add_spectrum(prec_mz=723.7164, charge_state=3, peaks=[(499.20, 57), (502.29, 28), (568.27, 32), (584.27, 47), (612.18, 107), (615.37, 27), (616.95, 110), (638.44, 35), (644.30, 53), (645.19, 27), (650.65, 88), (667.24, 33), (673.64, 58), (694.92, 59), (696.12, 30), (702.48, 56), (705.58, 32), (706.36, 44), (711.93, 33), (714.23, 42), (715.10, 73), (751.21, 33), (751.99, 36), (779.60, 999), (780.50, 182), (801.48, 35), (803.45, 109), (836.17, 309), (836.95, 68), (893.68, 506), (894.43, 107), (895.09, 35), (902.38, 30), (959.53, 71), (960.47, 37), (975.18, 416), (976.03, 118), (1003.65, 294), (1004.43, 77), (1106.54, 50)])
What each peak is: 499.20 b4, 612.18 b5, 616.95 y11^2+, 650.65 y17^3+, 673.64 y12^2+, 779.60 y14^2+, 836.17 y15^2+, 893.68 y16^2+, 975.18 y17^2+
Likeliest peptide: YGYDLPDLSESDKLSLLLK
Est. probability: 90%
Modified residues: none
Elemental formula: C99H157N21O33
Monoisotopic mass: 2168.1253 Da
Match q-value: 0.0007
From protein: Large ribosomal subunit protein uL15m (A0A8W8NXE1)
Observed mass: 2168.127 Da
Residues whose order the peaks leave open: Y1-G2, P6-D7, S9-K19

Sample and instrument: Sample origin: Magallana gigas. The sample: material: gill mitochondria; extract: phosphoprotein-enriched mitochondrial proteins. For digestion, trypsin was used. Fragments were measured at unit resolution, so match them within 0.5 m/z.